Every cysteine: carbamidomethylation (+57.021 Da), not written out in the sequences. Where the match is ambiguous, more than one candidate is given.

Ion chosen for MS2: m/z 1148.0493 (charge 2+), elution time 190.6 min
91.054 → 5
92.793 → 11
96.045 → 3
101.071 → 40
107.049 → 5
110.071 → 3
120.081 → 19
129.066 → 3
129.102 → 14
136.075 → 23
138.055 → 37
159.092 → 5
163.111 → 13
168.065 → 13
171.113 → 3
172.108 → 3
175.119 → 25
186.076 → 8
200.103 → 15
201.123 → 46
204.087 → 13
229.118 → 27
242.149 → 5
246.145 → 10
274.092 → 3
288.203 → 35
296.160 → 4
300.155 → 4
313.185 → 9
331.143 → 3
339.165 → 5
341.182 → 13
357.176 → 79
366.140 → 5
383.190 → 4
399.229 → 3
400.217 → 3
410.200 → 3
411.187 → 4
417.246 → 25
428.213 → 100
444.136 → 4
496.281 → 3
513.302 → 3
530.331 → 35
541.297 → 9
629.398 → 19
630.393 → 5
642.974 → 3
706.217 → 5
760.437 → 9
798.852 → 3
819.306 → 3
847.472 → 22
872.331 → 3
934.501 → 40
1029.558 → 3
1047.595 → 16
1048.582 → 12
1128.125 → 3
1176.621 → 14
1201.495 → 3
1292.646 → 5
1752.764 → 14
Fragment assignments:
  175.119 y1 +R
  288.203 y2 +L
  417.246 y3 +E
  530.331 y4 +L
  629.398 y5 +V
  760.437 y6 +M
  847.472 y7 +S
  934.501 y8 +S
  1047.595 y9 +L
  1176.621 y10 +E
  242.149 b2 +LQ
  313.185 b3 +A
  399.229 y3-H2O
  400.217 y3-NH3
  513.302 y4-NH3
  296.160 b3-NH3
  331.143 int. ICG
  101.071 immonium Q
Likeliest peptide: LQAICGISCDELSSMVLELR as its M+1 isotope (confidence 0.90)
Chemical formula: C95H164N26O33S3
Theoretical neutral mass: 2293.1116 Da
Bonds covered: 12 of 19
Protein match: Thrombospondin-1 (THBS1, P07996)
Location: 266-285
Organism: Homo sapiens
Precursor neutral mass: 2294.084 Da (M+1 peak)

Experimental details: Source organism: Homo sapiens. Peptide fragmentation: HCD.